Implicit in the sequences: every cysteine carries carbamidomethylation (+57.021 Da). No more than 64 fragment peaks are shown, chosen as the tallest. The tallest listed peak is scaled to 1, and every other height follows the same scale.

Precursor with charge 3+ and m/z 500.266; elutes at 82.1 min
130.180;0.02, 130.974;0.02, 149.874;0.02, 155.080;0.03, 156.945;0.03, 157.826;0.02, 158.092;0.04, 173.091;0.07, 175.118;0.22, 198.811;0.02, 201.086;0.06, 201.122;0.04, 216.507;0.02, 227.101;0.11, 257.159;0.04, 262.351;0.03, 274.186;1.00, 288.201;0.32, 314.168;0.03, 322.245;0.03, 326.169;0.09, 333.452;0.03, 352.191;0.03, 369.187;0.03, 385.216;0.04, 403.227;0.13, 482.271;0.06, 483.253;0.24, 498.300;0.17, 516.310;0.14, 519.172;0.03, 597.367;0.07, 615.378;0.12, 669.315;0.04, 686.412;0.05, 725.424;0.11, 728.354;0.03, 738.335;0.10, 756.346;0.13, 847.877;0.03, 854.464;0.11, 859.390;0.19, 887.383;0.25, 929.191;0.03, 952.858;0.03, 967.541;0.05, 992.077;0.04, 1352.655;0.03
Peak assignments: {"y1 +R": 175.118, "y2 +I": 288.201, "y3 +D": 403.227, "y4 +L": 516.310, "y5 +V": 615.378, "y6 +A": 686.412, "y8 +E(-h2o)G": 854.464, "y9 +L": 967.541, "b2 +AE": 201.086, "b3 +I": 314.168, "b7": 756.346, "y1-NH3": 158.092, "y3-H2O": 385.216, "y4-H2O": 498.300, "y5-H2O": 597.367, "y7-H2O": 725.424, "b7-H2O": 738.335, "a2": 173.091, "a7": 728.354, "int IS": 201.122}
Peptide: AEISMLE(-h2o)GAVLDIR 70%; or something else 30%
Neutral mass: 1497.776 Da

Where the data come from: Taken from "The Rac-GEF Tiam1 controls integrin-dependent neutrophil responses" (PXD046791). The sample derives from Mus musculus. Experimental condition: material: neutrophils; treatment: fMLP; bait GST-Rac1-G15A; extract: GST-Rac1-G15A pull-down, high-pH reversed-phase fractions. Enzymatic digestion was performed using trypsin. Instrument: Orbitrap Fusion Lumos (fragmentation by HCD).